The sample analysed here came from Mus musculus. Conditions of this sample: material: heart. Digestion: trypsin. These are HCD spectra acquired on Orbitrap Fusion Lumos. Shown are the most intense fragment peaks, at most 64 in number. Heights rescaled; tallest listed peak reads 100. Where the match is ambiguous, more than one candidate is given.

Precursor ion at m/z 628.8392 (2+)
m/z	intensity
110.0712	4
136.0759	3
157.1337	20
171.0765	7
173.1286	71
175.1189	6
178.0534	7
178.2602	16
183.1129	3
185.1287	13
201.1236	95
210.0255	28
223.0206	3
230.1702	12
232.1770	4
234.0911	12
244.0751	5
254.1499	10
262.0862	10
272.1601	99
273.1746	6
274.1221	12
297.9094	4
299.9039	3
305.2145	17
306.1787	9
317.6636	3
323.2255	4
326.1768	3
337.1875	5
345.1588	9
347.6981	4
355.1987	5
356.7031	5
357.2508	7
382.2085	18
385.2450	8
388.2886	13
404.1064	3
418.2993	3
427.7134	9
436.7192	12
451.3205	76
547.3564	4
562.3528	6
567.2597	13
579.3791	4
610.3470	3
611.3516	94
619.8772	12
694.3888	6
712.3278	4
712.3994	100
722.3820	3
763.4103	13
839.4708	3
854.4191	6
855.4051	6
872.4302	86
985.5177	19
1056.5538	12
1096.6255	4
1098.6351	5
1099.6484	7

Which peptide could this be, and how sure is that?
TVALC[Carbamidomethyl]TC[Carbamidomethyl]K[TMTpro]
Conf.: 99%

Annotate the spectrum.
157.13 [internal-AL-CO], 173.13 [a2+], 183.11 [b2-H2O+], 185.13 [internal-AL], 201.12 [b2+], 234.09 [internal-C[Carbamidomethyl]T-CO], 244.08 [internal-C[Carbamidomethyl]T-H2O], 254.15 [b3-H2O+], 262.09 [internal-C[Carbamidomethyl]T], 272.16 [b3+], 274.12 [internal-LC[Carbamidomethyl]], 305.21 [intact tag], 345.16 [internal-ALC[Carbamidomethyl]], 357.25 [a4+], 385.25 [b4+], 427.71 [y4-H2O++], 436.72 [y4++], 451.32 [y1+], 611.35 [y2+], 694.39 [y3-H2O+], 712.40 [y3+], 854.42 [y4-H2O+], 855.41 [y4-NH3+], 872.43 [y4+], 985.52 [y5+], 1056.55 [y6+]

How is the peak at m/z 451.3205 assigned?
The identity of the m/z 451.3205 peak is y1+: the last residue (K), charge 1+.

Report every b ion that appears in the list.
b2, b3 and b4.